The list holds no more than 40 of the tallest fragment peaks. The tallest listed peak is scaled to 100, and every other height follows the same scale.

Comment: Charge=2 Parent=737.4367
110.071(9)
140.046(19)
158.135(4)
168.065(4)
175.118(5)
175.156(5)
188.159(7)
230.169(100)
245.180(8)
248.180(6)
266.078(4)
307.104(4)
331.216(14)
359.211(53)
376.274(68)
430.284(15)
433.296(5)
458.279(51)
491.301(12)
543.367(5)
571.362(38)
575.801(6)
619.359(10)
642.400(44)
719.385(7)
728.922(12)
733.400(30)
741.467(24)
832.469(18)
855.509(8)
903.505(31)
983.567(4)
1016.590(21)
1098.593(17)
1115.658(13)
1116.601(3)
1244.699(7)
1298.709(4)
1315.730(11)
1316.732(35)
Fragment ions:
mz,ion
230.169,whole tag
376.274,y1+
359.211,b1+
458.279,b2+
642.400,b4+
571.362,b3+
903.505,y6+
733.400,y4+
741.467,b5+
1016.590,y7+
832.469,y5+
1098.593,b8+
430.284,a2+
331.216,a1+
1115.658,y8+
491.301,y2+
728.922,parent-NH3++
619.359,y3+
855.509,b6+
543.367,a3+
983.567,b7+
Best match: [+229.1629]-EVIAVNQDK[+229.1629], 0.99
Mass error: -1.1 ppm
Explained intensity: 79%
Bond coverage: 8 of 8
From protein: Alpha-galactosidase (NEMVEDRAFT_v1g170108, A7SFR2)
Position in protein: 305-313
Residues the ladder does not order: none

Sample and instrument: The specimen is from Nematostella vectensis. Conditions of this sample: material: decellularized mesoglea (extracellular matrix). Digest: trypsin. These spectra were measured on Q Exactive.